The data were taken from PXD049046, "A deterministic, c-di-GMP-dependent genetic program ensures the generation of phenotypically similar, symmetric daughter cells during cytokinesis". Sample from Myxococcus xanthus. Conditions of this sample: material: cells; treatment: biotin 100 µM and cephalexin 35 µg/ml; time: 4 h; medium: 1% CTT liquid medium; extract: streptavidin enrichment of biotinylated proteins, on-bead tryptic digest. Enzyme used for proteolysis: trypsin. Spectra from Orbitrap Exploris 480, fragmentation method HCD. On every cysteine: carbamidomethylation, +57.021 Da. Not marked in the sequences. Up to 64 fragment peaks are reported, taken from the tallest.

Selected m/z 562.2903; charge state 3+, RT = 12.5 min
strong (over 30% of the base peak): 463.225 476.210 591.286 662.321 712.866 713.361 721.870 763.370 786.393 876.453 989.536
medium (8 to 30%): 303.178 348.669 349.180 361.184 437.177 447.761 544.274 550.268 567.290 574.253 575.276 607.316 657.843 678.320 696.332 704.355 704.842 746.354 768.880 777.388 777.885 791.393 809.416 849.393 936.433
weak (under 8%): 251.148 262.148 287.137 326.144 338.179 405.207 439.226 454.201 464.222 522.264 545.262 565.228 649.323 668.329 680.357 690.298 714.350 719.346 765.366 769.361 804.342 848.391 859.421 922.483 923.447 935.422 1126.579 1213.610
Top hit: LEQTSHLITAQNSSR - 0.99
Monoisotopic mass: 1683.8540 Da; Error: -2.9 ppm; Matched intensity: 70%; Cleavages seen: 12 of 14; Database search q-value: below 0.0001
Assigned peaks: y2 +SR = 262.148, y3 +S = 349.180, y4 +N = 463.225, y5 +Q = 591.286, y6 +A = 662.321, y7 +T = 763.370, y8 +I = 876.453, y9 +L = 989.536, y11++ +SH = 607.316, y12++ +T = 657.843, y13++ +Q = 721.870, y14++ +E = 786.393, b6 = 696.332, b6++ = 348.669, b7 +L = 809.416, b7++ = 405.207, y5-NH3 = 574.253, y5-H2O++ = 287.137, y8-NH3 = 859.421, y12-NH3++ = 649.323, y13-H2O++ = 712.866, y13-NH3++ = 713.361, y14-H2O++ = 777.388, y14-NH3++ = 777.885, b6-H2O = 678.320, internal-HL = 251.148, internal-TSH = 326.144, internal-SHL = 338.179, internal-QTSH = 454.201